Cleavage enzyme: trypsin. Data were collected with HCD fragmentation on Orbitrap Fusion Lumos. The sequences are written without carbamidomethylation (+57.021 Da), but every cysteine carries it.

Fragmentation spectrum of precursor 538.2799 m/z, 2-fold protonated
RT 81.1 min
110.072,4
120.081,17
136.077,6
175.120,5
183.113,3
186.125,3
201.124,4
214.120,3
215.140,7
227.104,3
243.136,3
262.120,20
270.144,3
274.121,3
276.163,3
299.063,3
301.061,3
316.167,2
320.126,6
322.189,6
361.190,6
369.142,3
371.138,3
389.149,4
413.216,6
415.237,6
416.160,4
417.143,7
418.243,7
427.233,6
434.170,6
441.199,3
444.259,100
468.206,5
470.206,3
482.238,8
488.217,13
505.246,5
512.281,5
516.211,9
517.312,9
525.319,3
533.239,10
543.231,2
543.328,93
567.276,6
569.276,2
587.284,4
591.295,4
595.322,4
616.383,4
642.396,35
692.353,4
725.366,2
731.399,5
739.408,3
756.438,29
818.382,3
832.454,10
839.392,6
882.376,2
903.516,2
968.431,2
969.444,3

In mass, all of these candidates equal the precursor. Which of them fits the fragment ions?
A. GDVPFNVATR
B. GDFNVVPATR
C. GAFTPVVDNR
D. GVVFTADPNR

Candidate B.

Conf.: secure
Matched peaks: y4 (444.259) | y5 (543.328) | y6 (642.396) | y7 (756.438) | internal-FN (262.120) | immonium F (120.081) | b5 (533.239) | b5-NH3 (516.211) | b4-NH3 (417.143) | b4 (434.170) | y4-NH3 (427.233) | internal-FNV (361.190) | b3 (320.126) | y1 (175.120) | a5 (505.246) | b4-H2O (416.160) | internal-NV (214.120) | y7-NH3 (739.408) | y5-H2O (525.319) | internal-PAT (270.144) | internal-NV-CO (186.125) | y8 (903.516)